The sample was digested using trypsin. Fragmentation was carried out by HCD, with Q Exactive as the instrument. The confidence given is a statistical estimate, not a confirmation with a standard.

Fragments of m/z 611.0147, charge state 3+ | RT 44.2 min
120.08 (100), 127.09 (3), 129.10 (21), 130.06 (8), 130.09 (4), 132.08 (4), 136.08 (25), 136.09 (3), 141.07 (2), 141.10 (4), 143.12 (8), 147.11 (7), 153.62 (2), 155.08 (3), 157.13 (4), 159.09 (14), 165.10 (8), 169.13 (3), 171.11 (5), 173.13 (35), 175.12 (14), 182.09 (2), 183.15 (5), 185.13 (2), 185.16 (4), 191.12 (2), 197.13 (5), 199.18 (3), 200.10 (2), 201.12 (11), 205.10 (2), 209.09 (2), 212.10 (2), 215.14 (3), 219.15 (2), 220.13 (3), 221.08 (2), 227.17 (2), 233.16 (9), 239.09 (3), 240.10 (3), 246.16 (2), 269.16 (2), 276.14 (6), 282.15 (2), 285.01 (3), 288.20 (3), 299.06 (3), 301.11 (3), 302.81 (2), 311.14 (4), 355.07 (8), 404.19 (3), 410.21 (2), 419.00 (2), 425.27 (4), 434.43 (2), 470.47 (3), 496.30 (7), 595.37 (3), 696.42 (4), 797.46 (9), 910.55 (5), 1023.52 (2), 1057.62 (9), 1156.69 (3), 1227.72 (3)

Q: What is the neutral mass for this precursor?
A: That works out to 1830.022 Da: (m/z − 1.00728) × 3.

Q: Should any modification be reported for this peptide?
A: No, none.

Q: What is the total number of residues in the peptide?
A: It contains 16 residues.

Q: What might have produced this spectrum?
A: SLFQQAVFLTTVAHLR, near certain

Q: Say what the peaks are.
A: imm. F = 120.08, int AV-CO = 143.12, int AV = 171.11, a2 = 173.13, y1 = 175.12, int LT-H2O = 197.13, int QA = 200.10, b2 = 201.12, int LT = 215.14, int FQ = 276.14, y2 = 288.20, int FQQ = 404.19, y3 = 425.27, y4 = 496.30, y5 = 595.37, y6 = 696.42, y7 = 797.46, y8 = 910.55, y9 = 1057.62, y10 = 1156.69, y11 = 1227.72

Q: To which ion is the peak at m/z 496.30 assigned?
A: That's y4 at m/z 496.30, in other words the last 4 residues (AHLR), charge 1+.

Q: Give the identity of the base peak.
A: That peak, m/z 120.08, is imm. F: the immonium ion of phenylalanine.

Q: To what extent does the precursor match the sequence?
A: Calculated m/z 611.0123 implies an error of +3.9 ppm.

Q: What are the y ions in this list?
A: y1, y2, y3, y4, y5, y6, y7, y8, y9, y10 and y11.